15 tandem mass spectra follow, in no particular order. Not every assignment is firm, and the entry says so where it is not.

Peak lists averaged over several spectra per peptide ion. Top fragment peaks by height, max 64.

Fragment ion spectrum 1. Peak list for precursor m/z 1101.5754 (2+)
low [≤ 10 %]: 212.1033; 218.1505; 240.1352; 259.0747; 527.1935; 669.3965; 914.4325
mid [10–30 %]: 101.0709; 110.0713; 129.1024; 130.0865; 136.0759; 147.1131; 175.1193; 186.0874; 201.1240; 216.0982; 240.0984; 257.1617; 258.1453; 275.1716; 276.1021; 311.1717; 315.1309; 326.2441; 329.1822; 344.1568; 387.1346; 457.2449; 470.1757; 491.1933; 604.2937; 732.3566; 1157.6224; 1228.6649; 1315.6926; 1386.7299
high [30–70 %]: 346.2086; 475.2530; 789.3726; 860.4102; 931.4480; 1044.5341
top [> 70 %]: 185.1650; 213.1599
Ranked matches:
1) VILSQQM[+15.9949]ASAIIAAGQEEAQK [99%]
Theoretical neutral mass: 2201.1362 Da
Protein match: Protein GlcG (glcG, P0AEQ1)
Ions assigned:
mz,ion
101.0709,Q immonium
129.1024,y1-H2O
130.0865,y1-NH3
147.1131,y1
185.1650,a2
186.0874,int. GQ
201.1240,int. LS
213.1599,b2
216.0982,int. SQ
257.1617,y2-H2O
258.1453,y2-NH3
275.1716,y2
276.1021,int. QM[+15.9949]
315.1309,int. GQE
326.2441,b3
329.1822,y3-NH3
344.1568,int. SQQ
346.2086,y3
457.2449,y4-H2O
475.2530,y4
491.1933,int. SQQM[+15.9949]
604.2937,y5
669.3965,b6
732.3566,y6
789.3726,y7
860.4102,y8
914.4325,y9-NH3
931.4480,y9
1044.5341,y10
1157.6224,y11
1228.6649,y12
1315.6926,y13
1386.7299,y14

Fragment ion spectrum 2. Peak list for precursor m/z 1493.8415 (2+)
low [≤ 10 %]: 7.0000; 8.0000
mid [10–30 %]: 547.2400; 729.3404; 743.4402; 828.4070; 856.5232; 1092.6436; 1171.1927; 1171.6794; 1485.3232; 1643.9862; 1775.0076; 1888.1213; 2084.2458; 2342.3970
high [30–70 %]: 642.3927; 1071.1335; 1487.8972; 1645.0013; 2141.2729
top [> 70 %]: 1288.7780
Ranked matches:
1) VSSSEGVTVGPVLMGVAKPVHVLTPIASVR [90%]
Theoretical neutral mass: 2985.6685 Da
Protein match: NADP-dependent malic enzyme (maeB, P76558)
Ions assigned:
mz,ion
547.2400,b6
642.3927,y6
729.3404,b8-H2O
743.4402,y7
828.4070,b9-H2O
856.5232,y8
1071.1335,y21++
1092.6436,y10
1171.1927,y23++
1171.6794,y23++ iso1
1288.7780,y12
1485.3232,parent-NH3++
1487.8972,y14
1643.9862,y16
1645.0013,y16 iso1
1775.0076,y17
1888.1213,y18
2084.2458,y20
2141.2729,y21

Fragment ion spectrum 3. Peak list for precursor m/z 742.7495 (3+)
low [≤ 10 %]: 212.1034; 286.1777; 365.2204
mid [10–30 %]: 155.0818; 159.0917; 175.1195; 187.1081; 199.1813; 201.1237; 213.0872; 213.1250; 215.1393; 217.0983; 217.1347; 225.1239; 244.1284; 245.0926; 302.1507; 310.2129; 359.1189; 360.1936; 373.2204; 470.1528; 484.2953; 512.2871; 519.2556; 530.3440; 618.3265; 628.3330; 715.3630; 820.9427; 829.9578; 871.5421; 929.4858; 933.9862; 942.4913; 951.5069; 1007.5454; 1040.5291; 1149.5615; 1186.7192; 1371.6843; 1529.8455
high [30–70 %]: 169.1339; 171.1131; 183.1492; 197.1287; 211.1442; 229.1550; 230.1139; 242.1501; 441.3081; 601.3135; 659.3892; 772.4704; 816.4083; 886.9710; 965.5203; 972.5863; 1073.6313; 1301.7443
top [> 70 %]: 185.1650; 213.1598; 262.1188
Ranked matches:
1) VLLQDQDLDLTTVIENLRK [99%]
Theoretical neutral mass: 2225.2267 Da
Ions assigned:
mz,ion
185.1650,a2
213.1598,b2
359.1189,int. DQD
530.3440,y4
659.3892,y5
772.4704,y6
820.9427,y14-NH3++
871.5421,y7
886.9710,y15++
942.4913,y16-NH3++
972.5863,y8
1007.5454,y17++
1040.5291,b9
1073.6313,y9
1186.7192,y10
1301.7443,y11
1529.8455,y13

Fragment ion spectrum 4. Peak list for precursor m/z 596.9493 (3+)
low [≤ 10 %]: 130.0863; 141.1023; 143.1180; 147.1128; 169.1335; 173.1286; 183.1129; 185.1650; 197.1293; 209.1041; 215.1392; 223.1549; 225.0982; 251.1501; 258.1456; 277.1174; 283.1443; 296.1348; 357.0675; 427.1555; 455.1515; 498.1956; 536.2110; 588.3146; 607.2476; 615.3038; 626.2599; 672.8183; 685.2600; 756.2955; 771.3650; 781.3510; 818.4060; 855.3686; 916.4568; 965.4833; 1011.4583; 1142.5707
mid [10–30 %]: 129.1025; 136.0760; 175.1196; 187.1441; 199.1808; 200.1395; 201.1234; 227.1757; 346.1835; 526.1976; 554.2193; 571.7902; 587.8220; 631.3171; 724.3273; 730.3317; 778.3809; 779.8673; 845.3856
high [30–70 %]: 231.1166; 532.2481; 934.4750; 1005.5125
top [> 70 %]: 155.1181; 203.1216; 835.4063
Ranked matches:
1) VMVDDSHAVGFVGENGR [99%]
Theoretical neutral mass: 1787.8261 Da
Protein match: 2-amino-3-ketobutyrate coenzyme A ligase (kbl, P0AB77)
Ions assigned:
mz,ion
175.1196,y1
203.1216,a2
209.1041,int. HA
225.0982,int. SH
231.1166,b2
296.1348,int. SHA
346.1835,y3
455.1515,int. DDSH
532.2481,y5
571.7902,y11++
615.3038,y12++
631.3171,y6
672.8183,y13++
730.3317,y14++
778.3809,y7
779.8673,y15++
835.4063,y8
845.3856,y16++
855.3686,b8
916.4568,y9-H2O
934.4750,y9
1005.5125,y10
1011.4583,b10
1142.5707,y11

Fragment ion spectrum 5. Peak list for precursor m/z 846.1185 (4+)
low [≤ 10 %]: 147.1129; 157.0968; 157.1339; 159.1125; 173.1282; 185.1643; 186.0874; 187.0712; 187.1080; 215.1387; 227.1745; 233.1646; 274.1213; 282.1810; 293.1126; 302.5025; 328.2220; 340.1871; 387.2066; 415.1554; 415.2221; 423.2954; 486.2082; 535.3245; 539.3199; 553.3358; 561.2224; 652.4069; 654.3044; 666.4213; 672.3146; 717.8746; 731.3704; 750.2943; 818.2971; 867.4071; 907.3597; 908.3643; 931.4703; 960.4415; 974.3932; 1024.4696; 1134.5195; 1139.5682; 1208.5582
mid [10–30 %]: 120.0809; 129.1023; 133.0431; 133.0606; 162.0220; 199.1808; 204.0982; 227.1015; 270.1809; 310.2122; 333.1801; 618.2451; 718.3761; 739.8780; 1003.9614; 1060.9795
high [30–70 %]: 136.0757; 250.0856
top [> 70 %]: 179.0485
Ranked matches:
1) VSIDTSSLQYENDDLMRPDFNNDDYAIAC[+57.0215] [60%]
2) anything else [40%]
Ions assigned:
mz,ion
120.0809,F immonium
133.0431,C(cam) immonium
136.0757,Y immonium
159.1125,a2
179.0485,y1
187.1080,b2
250.0856,y2
282.1810,b3-H2O
415.2221,b4
672.3146,b7-H2O
931.4703,b9
1024.4696,b18-NH3++

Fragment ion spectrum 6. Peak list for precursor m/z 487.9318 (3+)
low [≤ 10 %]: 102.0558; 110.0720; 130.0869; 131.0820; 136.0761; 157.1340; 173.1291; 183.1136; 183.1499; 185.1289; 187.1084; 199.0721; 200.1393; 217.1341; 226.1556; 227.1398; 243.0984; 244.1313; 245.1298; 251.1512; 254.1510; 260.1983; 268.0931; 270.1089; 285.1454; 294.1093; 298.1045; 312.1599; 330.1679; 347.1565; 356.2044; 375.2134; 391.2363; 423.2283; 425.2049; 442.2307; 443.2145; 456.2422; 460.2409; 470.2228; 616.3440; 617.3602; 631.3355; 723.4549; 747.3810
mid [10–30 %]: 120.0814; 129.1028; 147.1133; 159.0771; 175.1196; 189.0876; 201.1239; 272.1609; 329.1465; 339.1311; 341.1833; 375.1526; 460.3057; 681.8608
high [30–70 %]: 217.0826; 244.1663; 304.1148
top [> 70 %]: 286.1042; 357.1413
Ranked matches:
1) VTNRFEVEQAIR [90%]
Theoretical neutral mass: 1460.7736 Da
Ions assigned:
mz,ion
102.0558,E immonium
120.0814,F immonium
173.1291,a2
175.1196,y1
183.1136,b2-H2O
201.1239,b2
616.3440,y5
631.3355,y10++
681.8608,y11++
747.3810,b6

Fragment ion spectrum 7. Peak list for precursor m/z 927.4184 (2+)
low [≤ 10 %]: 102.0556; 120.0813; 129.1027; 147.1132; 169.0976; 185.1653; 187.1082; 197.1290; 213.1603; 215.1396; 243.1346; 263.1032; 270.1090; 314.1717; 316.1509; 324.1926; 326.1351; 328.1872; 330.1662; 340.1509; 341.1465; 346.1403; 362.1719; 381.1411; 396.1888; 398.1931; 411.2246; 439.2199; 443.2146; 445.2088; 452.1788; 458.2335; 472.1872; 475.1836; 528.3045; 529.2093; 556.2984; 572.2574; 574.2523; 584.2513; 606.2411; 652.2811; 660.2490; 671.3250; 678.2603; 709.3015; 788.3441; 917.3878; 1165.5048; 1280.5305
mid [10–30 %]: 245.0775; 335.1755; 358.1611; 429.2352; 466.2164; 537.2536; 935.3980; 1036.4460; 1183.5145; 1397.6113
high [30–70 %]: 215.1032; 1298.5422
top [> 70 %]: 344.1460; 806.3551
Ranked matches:
1) VDEIVDFTEPGDAMGMK [99%]
Theoretical neutral mass: 1852.8223 Da
Ions assigned:
mz,ion
102.0556,E immonium
120.0813,F immonium
129.1027,y1-H2O
147.1132,y1
185.1653,int. IV-CO
187.1082,a2
213.1603,int. IV
215.1032,b2
215.1396,int. EI-CO
243.1346,int. EI
245.0775,int. DE
263.1032,int. DF
270.1090,int. PGD
316.1509,a3
326.1351,b3-H2O
328.1872,int. IVD
335.1755,y3
340.1509,int. DEI-H2O
341.1465,int. PGDA
344.1460,b3
358.1611,int. DEI
362.1719,int. VDF
439.2199,b4-H2O
466.2164,y4
472.1872,int. PGDAM
528.3045,a5
529.2093,int. PGDAMG
537.2536,y5
556.2984,b5
652.2811,y6
671.3250,b6
709.3015,y7
788.3441,y8-H2O
806.3551,y8
917.3878,y9-H2O
935.3980,y9
1036.4460,y10
1165.5048,y11-H2O
1183.5145,y11
1280.5305,y12-H2O
1298.5422,y12
1397.6113,y13

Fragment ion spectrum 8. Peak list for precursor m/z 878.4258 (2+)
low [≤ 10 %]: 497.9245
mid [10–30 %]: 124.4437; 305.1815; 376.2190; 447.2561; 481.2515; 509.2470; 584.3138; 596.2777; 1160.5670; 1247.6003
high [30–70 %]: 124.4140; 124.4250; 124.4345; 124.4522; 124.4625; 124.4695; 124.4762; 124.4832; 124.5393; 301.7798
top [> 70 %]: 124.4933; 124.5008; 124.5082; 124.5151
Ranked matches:
1) VAGSGHSGSMTSIHAASAK [90%]
Theoretical neutral mass: 1754.8370 Da
Ions assigned:
mz,ion
305.1815,y3
376.2190,y4
447.2561,y5
481.2515,a6
509.2470,b6
584.3138,y6
596.2777,b7
1160.5670,y12
1247.6003,y13

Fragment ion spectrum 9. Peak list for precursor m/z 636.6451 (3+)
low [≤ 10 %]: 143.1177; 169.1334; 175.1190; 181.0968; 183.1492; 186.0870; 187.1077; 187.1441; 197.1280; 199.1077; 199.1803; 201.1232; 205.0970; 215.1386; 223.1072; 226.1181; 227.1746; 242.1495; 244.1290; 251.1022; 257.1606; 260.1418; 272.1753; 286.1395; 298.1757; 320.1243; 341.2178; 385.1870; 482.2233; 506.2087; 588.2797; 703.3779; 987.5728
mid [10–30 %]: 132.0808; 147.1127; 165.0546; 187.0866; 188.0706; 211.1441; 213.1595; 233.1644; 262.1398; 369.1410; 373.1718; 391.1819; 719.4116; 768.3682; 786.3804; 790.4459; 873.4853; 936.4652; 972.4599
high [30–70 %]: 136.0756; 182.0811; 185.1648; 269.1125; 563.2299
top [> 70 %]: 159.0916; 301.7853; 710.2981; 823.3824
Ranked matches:
1) VLQC[+57.0215]SPTWILFGDEDK [99%]
Theoretical neutral mass: 1906.9135 Da
Protein match: HTH-type transcriptional regulator DicA (dicA, P06966)
Ions assigned:
mz,ion
147.1127,y1
159.0916,W immonium
181.0968,int. PT-H2O
185.1648,a2
187.0866,y3-H2O++
199.1077,int. PT
199.1803,int. IL-CO
205.0970,int. FG
213.1595,b2
227.1746,int. IL
242.1495,int. LQ
244.1290,y2-H2O
262.1398,y2
286.1395,int. SPT
320.1243,int. FGD
341.2178,b3
373.1718,y3-H2O
385.1870,int. PTW
391.1819,y3
506.2087,y4
563.2299,y5
588.2797,b5
710.2981,y6
768.3682,b7-H2O
786.3804,b7
823.3824,y7
936.4652,y8
972.4599,b8

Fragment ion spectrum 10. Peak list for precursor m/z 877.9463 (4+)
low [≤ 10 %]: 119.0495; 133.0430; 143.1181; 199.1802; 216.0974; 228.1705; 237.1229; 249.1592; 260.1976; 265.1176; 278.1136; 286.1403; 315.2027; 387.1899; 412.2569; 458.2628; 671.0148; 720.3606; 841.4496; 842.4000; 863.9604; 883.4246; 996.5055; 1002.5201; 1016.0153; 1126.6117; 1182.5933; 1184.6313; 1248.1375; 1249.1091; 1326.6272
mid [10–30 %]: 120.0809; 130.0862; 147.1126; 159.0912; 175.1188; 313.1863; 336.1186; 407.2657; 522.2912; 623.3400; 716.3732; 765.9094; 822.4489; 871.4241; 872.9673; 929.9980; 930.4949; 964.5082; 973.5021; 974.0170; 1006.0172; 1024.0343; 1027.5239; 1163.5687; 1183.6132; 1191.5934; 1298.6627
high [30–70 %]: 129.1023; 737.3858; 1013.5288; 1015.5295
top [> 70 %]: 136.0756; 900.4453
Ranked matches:
1) VKETPNATWPVHAVITN[+0.9840]STYDGLLYNTDFIK [99%]
Theoretical neutral mass: 3507.7562 Da
Protein match: Inducible lysine decarboxylase (cadA, P0A9H3)
Ions assigned:
mz,ion
120.0809,F immonium
129.1023,y1-H2O
130.0862,y1-NH3
136.0756,Y immonium
147.1126,y1
159.0912,W immonium
216.0974,int. NT
228.1705,b2
237.1229,int. TY-CO
260.1976,y2
265.1176,int. TY
278.1136,int. YN
286.1403,int. DGL
336.1186,int. YDG
407.2657,y3
458.2628,b4
522.2912,y4
623.3400,y5
716.3732,b13++
720.3606,y6-NH3
737.3858,y6
765.9094,b14++
822.4489,b15++
841.4496,b8
863.9604,b16-H2O++
872.9673,b16++
883.4246,y7-NH3
900.4453,y7
930.4949,b17++
974.0170,b18++
996.5055,b27+++
1013.5288,y8
1015.5295,b19-H2O++
1016.0153,b19-NH3++
1027.5239,b9
1126.6117,y9
1163.5687,b21++
1298.6627,y11

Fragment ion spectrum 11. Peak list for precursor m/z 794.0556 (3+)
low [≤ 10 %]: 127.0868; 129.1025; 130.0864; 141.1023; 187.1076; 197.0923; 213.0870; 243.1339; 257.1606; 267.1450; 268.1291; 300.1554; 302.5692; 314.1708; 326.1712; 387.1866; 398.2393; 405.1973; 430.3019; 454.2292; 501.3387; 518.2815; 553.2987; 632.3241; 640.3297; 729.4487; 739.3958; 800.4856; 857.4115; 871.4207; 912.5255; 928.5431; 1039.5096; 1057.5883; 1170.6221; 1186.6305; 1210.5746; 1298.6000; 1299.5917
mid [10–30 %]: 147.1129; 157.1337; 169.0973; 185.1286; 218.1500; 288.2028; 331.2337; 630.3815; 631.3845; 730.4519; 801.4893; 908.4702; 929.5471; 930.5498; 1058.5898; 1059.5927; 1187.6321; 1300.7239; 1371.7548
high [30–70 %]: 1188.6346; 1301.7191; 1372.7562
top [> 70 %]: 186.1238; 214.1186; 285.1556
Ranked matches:
1) VSPDIQVIGTC[+57.0215]GNMLYNIEEK [90%]
Theoretical neutral mass: 2379.1450 Da
Ions assigned:
mz,ion
129.1025,y1-H2O
130.0864,y1-NH3
147.1129,y1
169.0973,b2-H2O
187.1076,b2
387.1866,y3-H2O
405.1973,y3
518.2815,y4
632.3241,y5
640.3297,b6
739.3958,b7
908.4702,y7
1039.5096,y8
1210.5746,y10

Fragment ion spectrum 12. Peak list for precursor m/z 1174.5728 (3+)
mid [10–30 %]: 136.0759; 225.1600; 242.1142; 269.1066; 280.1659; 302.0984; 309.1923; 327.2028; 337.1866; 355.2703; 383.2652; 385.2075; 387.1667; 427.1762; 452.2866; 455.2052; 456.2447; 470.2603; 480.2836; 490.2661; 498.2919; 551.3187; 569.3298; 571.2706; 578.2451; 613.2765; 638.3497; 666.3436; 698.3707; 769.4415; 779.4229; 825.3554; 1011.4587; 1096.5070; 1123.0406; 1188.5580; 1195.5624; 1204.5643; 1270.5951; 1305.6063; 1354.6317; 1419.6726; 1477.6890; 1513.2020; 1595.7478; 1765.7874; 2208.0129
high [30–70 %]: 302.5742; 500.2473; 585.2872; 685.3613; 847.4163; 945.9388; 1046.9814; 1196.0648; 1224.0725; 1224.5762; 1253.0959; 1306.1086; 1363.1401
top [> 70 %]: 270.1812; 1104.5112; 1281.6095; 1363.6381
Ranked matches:
1) VGILDADIYGPSIPTMLGAENQRPTSPDGTHMAP [90%]
Theoretical neutral mass: 3520.6967 Da
Protein match: Iron-sulfur cluster carrier protein (mrp, P0AF08)
Ions assigned:
mz,ion
136.0759,Y immonium
242.1142,int. GPS
269.1066,int. HM
270.1812,b3
302.0984,int. DAD
355.2703,a4
383.2652,b4
427.1762,int. GTHM
455.2052,y4
480.2836,b5-H2O
498.2919,b5
500.2473,int. PTMLG
551.3187,b6-H2O
569.3298,b6
613.2765,y6
666.3436,b7-H2O
779.4229,b8-H2O
825.3554,y8
1046.9814,y20-H2O++
1104.5112,y21++
1195.5624,y23-H2O++
1196.0648,y23-NH3++
1204.5643,y23++
1253.0959,y24++
1281.6095,y25++
1354.6317,y26-NH3++
1363.1401,y26++
1363.6381,y26++ iso1
1419.6726,y27++
1765.7874,y17
2208.0129,y21

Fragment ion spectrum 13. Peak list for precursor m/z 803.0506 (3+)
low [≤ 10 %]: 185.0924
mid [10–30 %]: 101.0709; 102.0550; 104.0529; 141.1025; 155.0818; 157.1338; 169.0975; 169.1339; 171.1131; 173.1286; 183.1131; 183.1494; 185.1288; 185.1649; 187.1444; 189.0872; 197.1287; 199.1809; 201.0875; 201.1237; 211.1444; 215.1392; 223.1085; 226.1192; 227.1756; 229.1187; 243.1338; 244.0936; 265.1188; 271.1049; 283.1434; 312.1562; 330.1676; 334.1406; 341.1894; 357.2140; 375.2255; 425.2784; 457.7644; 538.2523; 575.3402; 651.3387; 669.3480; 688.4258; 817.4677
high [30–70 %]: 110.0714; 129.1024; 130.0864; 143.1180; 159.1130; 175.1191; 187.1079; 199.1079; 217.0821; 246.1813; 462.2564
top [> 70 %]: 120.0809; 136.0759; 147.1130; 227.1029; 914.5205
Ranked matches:
1) VSGGSYEYFEGM[+15.9949]GLPELISEVK [90%]
Theoretical neutral mass: 2406.1301 Da
Protein match: Dipeptide-binding protein (dppA, P23847)
Ions assigned:
mz,ion
102.0550,E immonium
104.0529,M immonium
120.0809,F immonium
129.1024,y1-H2O
130.0864,y1-NH3
136.0759,Y immonium
143.1180,int. GL-CO
147.1130,y1
159.1130,a2
169.0975,b2-H2O
171.1131,int. GL
173.1286,int. IS-CO
183.1131,int. IS-H2O
183.1494,int. LP-CO
187.1079,b2
189.0872,int. SE-CO
199.1079,int. PE-CO
199.1809,int. LI-CO
201.1237,int. IS
211.1444,int. LP
215.1392,int. EL-CO
217.0821,int. SE
226.1192,b3-H2O
227.1029,int. PE
227.1756,int. LI
229.1187,int. EV
243.1338,int. EL
246.1813,y2
283.1434,b4-H2O
312.1562,int. ISE-H2O
330.1676,int. ISE
334.1406,int. FEG
357.2140,y3-H2O
375.2255,y3
457.7644,y8++
462.2564,y4
575.3402,y5
669.3480,int. PELISE
688.4258,y6
817.4677,y7
914.5205,y8

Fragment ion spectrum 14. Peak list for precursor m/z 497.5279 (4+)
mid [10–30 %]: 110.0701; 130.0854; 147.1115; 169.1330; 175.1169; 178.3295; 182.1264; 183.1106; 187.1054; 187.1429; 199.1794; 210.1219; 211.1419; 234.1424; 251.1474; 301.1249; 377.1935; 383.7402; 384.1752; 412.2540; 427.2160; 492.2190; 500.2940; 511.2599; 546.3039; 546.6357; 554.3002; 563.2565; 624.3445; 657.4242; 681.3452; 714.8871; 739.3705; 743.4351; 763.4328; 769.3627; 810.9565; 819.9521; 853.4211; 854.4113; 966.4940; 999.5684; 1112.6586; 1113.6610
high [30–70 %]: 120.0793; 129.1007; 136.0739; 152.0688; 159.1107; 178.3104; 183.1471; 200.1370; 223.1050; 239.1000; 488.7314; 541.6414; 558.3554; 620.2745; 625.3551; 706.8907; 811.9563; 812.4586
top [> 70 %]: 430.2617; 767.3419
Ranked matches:
1) VSYPIYHIEN[+0.9840]IVKPVSK [90%]
Theoretical neutral mass: 1986.0826 Da
Ions assigned:
mz,ion
110.0701,H immonium
129.1007,y1-H2O
130.0854,y1-NH3
136.0739,Y immonium
147.1115,y1
159.1107,a2
187.1054,b2
234.1424,y2
412.2540,y4-H2O
430.2617,y4
511.2599,int. PIYH
546.6357,y14+++
558.3554,y5
624.3445,y11-NH3++
657.4242,y6

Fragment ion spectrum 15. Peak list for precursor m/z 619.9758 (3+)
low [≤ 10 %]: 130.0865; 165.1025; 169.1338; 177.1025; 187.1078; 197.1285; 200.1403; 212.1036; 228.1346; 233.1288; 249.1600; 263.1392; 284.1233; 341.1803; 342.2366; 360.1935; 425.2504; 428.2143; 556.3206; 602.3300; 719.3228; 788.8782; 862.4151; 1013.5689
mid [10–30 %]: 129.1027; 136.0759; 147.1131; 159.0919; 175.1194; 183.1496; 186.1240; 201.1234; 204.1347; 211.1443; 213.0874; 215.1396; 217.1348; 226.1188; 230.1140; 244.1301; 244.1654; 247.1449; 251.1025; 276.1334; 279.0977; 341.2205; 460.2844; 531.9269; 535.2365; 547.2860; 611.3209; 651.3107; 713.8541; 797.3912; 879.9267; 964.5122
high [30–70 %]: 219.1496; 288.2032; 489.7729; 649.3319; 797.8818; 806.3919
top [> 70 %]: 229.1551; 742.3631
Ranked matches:
1) VFQGEGFDEYLREIR [99%]
Theoretical neutral mass: 1856.9057 Da
Protein match: Ribosomal RNA large subunit methyltransferase E (rlmE, P0C0R7)
Ions assigned:
mz,ion
136.0759,Y immonium
175.1194,y1
219.1496,a2
247.1449,b2
276.1334,int. FQ
288.2032,y2
425.2504,y6++
489.7729,y7++
547.2860,y8++
556.3206,y4-NH3
649.3319,y10++
713.8541,y11++
742.3631,y12++
797.3912,y13-H2O++
797.8818,y13-NH3++
806.3919,y13++
879.9267,y14++

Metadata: The sample originates from Escherichia coli. The peptide ions were fragmented by HCD.